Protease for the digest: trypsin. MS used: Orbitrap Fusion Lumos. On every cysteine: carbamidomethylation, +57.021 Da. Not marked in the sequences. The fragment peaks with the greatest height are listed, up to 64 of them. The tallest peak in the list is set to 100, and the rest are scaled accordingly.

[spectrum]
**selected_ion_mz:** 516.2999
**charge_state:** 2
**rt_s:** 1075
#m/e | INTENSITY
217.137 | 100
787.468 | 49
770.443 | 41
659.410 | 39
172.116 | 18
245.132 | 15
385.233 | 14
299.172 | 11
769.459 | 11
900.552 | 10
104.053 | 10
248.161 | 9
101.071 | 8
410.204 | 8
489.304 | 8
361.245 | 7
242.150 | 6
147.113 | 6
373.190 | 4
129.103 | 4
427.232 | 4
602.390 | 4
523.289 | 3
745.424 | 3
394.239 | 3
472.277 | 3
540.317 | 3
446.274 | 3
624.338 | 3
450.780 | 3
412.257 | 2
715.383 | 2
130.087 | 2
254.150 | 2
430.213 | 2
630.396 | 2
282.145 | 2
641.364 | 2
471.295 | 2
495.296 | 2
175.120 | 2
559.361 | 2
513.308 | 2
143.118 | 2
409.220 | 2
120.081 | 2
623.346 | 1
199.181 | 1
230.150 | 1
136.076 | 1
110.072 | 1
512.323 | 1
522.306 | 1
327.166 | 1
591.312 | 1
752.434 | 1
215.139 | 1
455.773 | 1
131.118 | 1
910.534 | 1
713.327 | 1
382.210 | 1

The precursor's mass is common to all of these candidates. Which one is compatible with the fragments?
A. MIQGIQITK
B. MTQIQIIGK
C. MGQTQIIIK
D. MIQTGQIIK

Best fit: A

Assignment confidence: near certain
Peak labels: 147.113 [y1]; 248.161 [y2]; 361.245 [y3]; 489.304 [y4]; 602.390 [y5]; 659.410 [y6]; 787.468 [y7]; 394.239 [y7²⁺]; 900.552 [y8]; 450.780 [y8²⁺]; 245.132 [b2]; 373.190 [b3]; 430.213 [b4]; 129.103 [y1-H2O]; 130.087 [y1-NH3]; 230.150 [y2-H2O]; 471.295 [y4-H2O]; 472.277 [y4-NH3]; 769.459 [y7-H2O]; 770.443 [y7-NH3]; 385.233 [y7-H2O²⁺]; 217.137 [a2]; 215.139 [int(IT)]; 242.150 [int(IQ)]; 299.172 [int(IQG)]; 412.257 [int(IQGI)]; 427.232 [int(QGIQ)]; 101.071 [immonium Q]; 104.053 [immonium M]